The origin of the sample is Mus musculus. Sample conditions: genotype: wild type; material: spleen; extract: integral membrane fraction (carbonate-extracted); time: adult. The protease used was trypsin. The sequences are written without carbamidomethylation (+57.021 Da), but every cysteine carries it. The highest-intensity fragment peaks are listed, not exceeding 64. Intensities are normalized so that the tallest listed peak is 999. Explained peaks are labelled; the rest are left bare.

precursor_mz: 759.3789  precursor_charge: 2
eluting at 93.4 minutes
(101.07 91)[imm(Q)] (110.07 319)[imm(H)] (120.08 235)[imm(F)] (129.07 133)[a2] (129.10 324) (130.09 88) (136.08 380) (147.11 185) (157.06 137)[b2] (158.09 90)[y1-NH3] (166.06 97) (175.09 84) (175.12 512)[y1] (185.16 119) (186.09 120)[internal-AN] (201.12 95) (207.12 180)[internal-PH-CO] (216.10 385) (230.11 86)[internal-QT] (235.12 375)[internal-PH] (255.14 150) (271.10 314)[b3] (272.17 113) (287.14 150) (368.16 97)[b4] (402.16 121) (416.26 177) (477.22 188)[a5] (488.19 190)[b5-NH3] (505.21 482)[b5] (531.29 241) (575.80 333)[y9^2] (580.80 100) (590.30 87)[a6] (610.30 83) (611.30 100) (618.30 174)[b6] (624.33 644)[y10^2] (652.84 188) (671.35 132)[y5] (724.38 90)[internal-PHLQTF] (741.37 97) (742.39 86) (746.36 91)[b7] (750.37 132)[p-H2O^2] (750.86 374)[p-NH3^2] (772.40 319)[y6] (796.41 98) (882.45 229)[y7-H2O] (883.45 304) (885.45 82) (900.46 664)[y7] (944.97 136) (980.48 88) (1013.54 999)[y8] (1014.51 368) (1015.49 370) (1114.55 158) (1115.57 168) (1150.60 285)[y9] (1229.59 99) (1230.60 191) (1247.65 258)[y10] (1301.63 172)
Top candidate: [Formyl]-GANPHLQTFTFTR
Probability: 0.85
Lower-ranked matches: none found
Modified residues: formylation on the N-terminus; Monoisotopic mass: 1516.7423 Da; Cleavages seen: 8 of 12; Organism: Mus musculus